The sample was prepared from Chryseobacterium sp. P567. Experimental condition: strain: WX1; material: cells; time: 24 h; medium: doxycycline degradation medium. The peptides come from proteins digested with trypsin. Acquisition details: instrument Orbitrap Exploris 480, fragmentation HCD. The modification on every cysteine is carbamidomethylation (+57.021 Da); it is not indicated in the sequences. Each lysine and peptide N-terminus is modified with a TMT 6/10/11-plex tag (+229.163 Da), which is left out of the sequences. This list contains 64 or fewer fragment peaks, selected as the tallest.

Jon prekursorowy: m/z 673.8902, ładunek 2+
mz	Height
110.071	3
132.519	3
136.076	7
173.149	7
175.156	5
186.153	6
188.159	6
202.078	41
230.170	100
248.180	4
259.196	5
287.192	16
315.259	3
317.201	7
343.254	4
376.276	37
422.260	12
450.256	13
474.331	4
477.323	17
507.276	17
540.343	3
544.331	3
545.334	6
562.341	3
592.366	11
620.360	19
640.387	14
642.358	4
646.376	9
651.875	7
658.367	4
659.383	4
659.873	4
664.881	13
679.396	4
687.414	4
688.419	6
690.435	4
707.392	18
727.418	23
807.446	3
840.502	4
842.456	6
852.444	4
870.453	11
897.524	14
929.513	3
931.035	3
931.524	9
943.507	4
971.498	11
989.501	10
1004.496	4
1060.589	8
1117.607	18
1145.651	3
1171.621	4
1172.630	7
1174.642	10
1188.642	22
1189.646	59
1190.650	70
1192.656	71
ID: GYGLSYTK
Chance of being right: 99%
Next best: none in contention
PTMs: only the fixed ones | Error: +0.8 ppm | Cleavages seen: 7 of 7 | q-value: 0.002 | Neutral mass: 1345.766 Da | Specificity: one end was not made by the enzyme | Order not fixed by the main ion series: none
Peak labels: 136.076 [imm. Y] | 230.170 [whole tag] | 259.196 [a1] | 287.192 [b1] | 376.276 [y1] | 422.260 [a2] | 450.256 [b2] | 477.323 [y2] | 507.276 [b3] | 592.366 [a4] | 620.360 [b4] | 640.387 [y3] | 664.881 [prec-H2O++] | 679.396 [a5] | 707.392 [b5] | 727.418 [y4] | 840.502 [y5] | 842.456 [a6] | 852.444 [b6-H2O] | 870.453 [b6] | 897.524 [y6] | 943.507 [a7] | 971.498 [b7] | 1060.589 [y7]